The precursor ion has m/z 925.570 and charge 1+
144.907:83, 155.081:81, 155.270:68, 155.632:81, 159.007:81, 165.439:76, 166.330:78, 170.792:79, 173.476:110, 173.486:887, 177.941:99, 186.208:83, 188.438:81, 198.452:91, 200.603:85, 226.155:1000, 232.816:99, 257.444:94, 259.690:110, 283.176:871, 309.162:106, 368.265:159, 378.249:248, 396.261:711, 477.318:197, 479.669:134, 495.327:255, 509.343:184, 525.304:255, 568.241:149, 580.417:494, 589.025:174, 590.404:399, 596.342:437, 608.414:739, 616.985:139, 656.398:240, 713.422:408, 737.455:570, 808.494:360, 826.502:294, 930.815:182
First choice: VLGPKIEAV - 99%
Elemental formula: C43H76N10O12; Calculated monoisotopic mass: 924.5644 Da; Cleavages seen: 7 of 8; Protein match: Hepatoma-derived growth factor-related protein 2 (HDGFL2, Q7Z4V5); Protein positions: 550-558; Species: Homo sapiens; Neutral mass: 924.563 Da; Order not shown by the fragments: P4-K5
Ion assignments:
283.176: int. GPK
396.261: int. LGPK
477.318: b5-H2O
495.327: b5
580.417: a6
590.404: b6-H2O
608.414: b6
656.398: y6
713.422: y7
737.455: b7
808.494: b8
826.502: y8

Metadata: Organism(s): Homo sapiens. Sample conditions: run type: fraction series; strain: SK-N-MC expressing HLA-A*02:01; material: cells; health: Ewing sarcoma; treatment: untreated; extract: HLA class I peptides (bb7.2 immunoprecipitation); fraction: 7. These are peptides measured without any protease digest. Instrument used: Orbitrap Fusion.